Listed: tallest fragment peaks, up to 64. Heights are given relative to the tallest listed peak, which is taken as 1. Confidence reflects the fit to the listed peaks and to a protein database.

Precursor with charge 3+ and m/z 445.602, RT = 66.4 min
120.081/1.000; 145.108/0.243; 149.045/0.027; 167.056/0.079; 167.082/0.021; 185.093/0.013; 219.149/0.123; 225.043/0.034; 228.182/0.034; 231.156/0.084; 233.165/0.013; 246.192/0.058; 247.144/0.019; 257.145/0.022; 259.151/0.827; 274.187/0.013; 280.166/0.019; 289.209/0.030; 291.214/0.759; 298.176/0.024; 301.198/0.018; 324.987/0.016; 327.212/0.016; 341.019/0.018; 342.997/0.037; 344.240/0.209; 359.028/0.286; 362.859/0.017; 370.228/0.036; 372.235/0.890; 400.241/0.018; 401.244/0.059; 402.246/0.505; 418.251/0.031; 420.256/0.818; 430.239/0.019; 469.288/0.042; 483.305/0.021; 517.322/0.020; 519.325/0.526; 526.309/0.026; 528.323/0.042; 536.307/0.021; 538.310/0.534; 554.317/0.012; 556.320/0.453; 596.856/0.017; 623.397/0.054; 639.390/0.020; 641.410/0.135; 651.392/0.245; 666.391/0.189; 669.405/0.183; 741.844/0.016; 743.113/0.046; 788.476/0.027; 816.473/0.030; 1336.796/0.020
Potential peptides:
1. [iTRAQ4plex]-NIPSLFVEK[iTRAQ4plex] - very strong, 99%
PTMs: an iTRAQ 4-plex tag on the N-terminus and an iTRAQ 4-plex tag on K9 | Chemical formula: C57[13C]6H103N13[15N]2O16 | Monoisotopic mass: 1333.7849 Da | Matched intensity: 87% | Bond coverage: 8 of 8 | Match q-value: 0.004 | Order not fixed by the main ion series: none
Fragment ions: {"F immonium": 120.08, "intact tag": 145.11, "int(PS-18)": 167.08, "int(PS)": 185.09, "int(FV-28)": 219.15, "a1": 231.16, "int(FV)": 247.14, "b1": 259.15, "y1-17": 274.19, "int(IPS-18)": 280.17, "y1": 291.21, "int(IPS)": 298.18, "a2": 344.24, "b2": 372.24, "y2-18": 402.25, "y2": 420.26, "b3": 469.29, "y3": 519.33, "a4": 528.32, "b4-18": 538.31, "b4": 556.32, "a5": 641.41, "b5-18": 651.39, "y4": 666.39, "b5": 669.41, "a6": 788.48, "b6": 816.47}

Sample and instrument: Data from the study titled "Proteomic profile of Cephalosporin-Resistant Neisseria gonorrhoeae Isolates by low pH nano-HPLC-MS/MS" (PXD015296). This one is from Neisseria gonorrhoeae. The sample: material: cells; medium: GC agar; time: 20 h growth; extract: whole-cell lysate, tryptic peptides; itraq channels: reference strain ATCC 49226 (114) and three cephalosporin-resistant clinical isolates (115, 116, 117). Enzymatic digestion was performed using trypsin. The instrument was Q Exactive.